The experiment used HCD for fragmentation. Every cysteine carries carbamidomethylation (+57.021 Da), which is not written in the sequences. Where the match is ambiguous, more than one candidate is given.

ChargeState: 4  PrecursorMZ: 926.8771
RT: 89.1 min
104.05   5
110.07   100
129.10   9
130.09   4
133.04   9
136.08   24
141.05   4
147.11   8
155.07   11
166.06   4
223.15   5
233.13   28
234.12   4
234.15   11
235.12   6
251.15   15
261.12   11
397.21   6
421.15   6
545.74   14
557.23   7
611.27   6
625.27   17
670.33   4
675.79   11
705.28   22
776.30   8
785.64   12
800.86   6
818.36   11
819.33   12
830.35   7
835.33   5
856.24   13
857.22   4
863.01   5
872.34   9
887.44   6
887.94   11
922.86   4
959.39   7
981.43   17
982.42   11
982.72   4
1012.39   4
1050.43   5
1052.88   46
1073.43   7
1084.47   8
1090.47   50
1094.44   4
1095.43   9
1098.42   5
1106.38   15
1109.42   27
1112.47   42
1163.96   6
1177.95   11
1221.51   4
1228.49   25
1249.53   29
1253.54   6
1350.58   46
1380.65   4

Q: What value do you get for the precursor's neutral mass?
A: 3703.479 Da; that is (m/z − 1.00728) times 4.

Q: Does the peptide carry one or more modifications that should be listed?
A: No.

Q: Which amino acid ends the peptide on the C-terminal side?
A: Residue: lysine (K).

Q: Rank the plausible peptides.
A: RCLCDLYMHPYCCCDLHPYPYCLCYSK, firm

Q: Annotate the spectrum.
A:
110.07 imm H
1090.47 y8+
1052.88 b15++
1350.58 y10+
1112.47 b8+
1249.53 b9+
233.13 internal PY-CO
1109.42 b16++
1228.49 y18++
136.08 imm Y
705.28 b5+
625.27 b9++
981.43 b7+
251.15 internal LH
545.74 y8++
856.24 internal PYCCCD
785.64 b17+++
819.33 y18+++
818.36 b6+
1177.95 b17++
261.12 internal PY
234.15 y2+
675.79 y10++
133.04 imm C(cam)
872.34 b19+++
1095.43 b8-NH3+
129.10 y1-H2O+
147.11 y1+
1084.47 a8+
830.35 y6+
557.23 y4+
1073.43 y8-NH3+
800.86 y12++
397.21 y3+
421.15 internal PYC
1253.54 y9+
235.12 internal HP
1098.42 y16++
104.05 imm M
835.33 b12++
223.15 internal LH-CO
130.09 y1-NH3+
670.33 y5+
1012.39 b22+++

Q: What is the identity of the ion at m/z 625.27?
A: That's b9++ at m/z 625.27, in other words the first 9 residues (RCLCDLYMH), charge 2+.

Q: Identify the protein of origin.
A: Outer dense fiber protein 1 (ODF1, Q14990), residues 34 to 60.

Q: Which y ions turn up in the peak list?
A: y1, y2, y3, y4, y5, y6, y8, y9, y10, y12, y16 and y18.